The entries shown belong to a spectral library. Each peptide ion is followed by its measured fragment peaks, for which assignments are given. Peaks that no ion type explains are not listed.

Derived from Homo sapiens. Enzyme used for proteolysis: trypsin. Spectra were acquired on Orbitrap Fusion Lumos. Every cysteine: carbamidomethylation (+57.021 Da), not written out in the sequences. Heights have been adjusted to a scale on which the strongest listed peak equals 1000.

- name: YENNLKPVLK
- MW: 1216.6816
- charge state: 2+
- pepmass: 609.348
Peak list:
1053.562 : 132 b9-18
925.583 : 309 y8
908.539 : 198 y8-17
811.536 : 153 y7
697.494 : 136 y6
634.288 : 196 b5
600.833 : 75 p-17^2
584.403 : 351 y5
527.818 : 142 y9^2
527.290 : 182 b9-18^2
521.202 : 101 b4
463.295 : 206 y8^2
456.317 : 639 y4
438.307 : 135 y4-18
342.176 : 124 int(NNL)
293.112 : 337 b2
265.118 : 540 a2
260.197 : 241 y2
147.112 : 500 y1
136.075 : 1000 imm. Y
130.085 : 290 y1-17
129.102 : 611 y1-18
Reliability: 99%

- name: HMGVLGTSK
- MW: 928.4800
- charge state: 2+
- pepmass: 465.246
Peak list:
792.433 : 252 y8
661.386 : 461 y7
505.297 : 116 y5
456.242 : 149 p-18^2
425.194 : 124 b4
392.214 : 171 y4
374.198 : 82 y4-18
269.107 : 358 b2
234.145 : 159 y2
147.112 : 199 y1
130.086 : 91 y1-17
129.102 : 301 y1-18
110.071 : 1000 imm. H
Reliability: 99%

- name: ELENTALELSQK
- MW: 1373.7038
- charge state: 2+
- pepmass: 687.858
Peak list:
1132.578 : 516 y10
1115.568 : 148 y10-17
1003.539 : 389 y9
986.516 : 181 y9-17
889.494 : 379 y8
871.486 : 71 y8-18
788.451 : 591 y7
717.412 : 558 y6
640.294 : 75 b6-18
604.330 : 445 y5
586.322 : 112 y5-18
569.257 : 152 b5-18
493.764 : 57 y9-17^2
475.287 : 353 y4
362.204 : 442 y3
354.164 : 119 b3-18
345.142 : 51 int(ENT)
344.193 : 45 y3-18
327.129 : 60 int(ENT-18)
275.172 : 56 y2
258.144 : 119 y2-17
257.160 : 52 y2-18
243.134 : 286 b2
225.123 : 228 b2-18
215.138 : 1000 a2
147.112 : 151 y1
130.086 : 82 y1-17
129.102 : 188 y1-18
Reliability: 99%

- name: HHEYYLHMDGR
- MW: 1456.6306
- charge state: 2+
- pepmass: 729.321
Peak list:
1320.576 : 239 y10
1226.504 : 79 b9
1183.515 : 1000 y9
1166.501 : 103 y9-17
1165.505 : 98 y9-18
1054.474 : 677 y8
891.412 : 260 y7
874.384 : 39 y7-17
843.375 : 85 b6
720.309 : 54 p-18^2
660.791 : 431 y10^2
615.264 : 212 y5
567.230 : 43 b4
478.209 : 96 y4
430.170 : 68 int(HEY)
412.162 : 110 int(HEY-18)
404.168 : 63 b3
386.156 : 330 b3-18
347.165 : 58 y3
275.124 : 623 b2
267.108 : 251 int(HE)
249.098 : 66 int(HE-18)
247.129 : 124 a2
239.113 : 100 int(HE-28)
232.139 : 651 y2
175.118 : 89 y1
158.092 : 30 y1-17
Reliability: 99%